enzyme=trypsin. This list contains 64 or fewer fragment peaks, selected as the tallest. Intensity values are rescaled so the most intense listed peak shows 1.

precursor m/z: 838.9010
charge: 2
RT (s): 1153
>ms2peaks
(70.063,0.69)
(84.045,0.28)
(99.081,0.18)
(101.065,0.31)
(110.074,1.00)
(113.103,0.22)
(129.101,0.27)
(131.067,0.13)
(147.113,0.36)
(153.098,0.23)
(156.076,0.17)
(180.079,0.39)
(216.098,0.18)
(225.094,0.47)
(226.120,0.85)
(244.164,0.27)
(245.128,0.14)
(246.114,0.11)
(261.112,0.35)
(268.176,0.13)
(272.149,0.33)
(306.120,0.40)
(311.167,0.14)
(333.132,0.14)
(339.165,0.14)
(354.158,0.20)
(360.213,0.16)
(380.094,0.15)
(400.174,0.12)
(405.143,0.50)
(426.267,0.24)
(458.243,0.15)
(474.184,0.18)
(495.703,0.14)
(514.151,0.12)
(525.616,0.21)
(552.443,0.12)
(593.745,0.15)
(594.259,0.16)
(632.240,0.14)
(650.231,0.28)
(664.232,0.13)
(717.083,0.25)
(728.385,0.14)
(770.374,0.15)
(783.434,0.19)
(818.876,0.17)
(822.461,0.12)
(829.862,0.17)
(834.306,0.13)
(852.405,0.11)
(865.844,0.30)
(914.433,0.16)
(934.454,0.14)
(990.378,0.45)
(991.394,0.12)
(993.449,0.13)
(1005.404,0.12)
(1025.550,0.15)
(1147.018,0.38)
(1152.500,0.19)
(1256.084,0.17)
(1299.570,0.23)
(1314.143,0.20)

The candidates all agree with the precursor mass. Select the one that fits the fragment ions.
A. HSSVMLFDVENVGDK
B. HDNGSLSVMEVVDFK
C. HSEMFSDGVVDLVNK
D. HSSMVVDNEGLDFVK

Answer: C, HSEMFSDGVVDLVNK. Match counts for b and y ions: 3 for A, 2 for B, 8 for C and 3 for D.

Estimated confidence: very strong
Interpreted peaks: y1 (147.113), y3 (360.213), y14^2 (770.374), b2 (225.094), b5 (632.240), b7 (834.306), b9 (990.378), b9^2 (495.703), y1-18 (129.101), b11-18^2 (593.745), b12-18 (1299.570), precursor-18^2 (829.862), immonium E-18 (84.045), immonium H (110.074), b9 13C (991.394)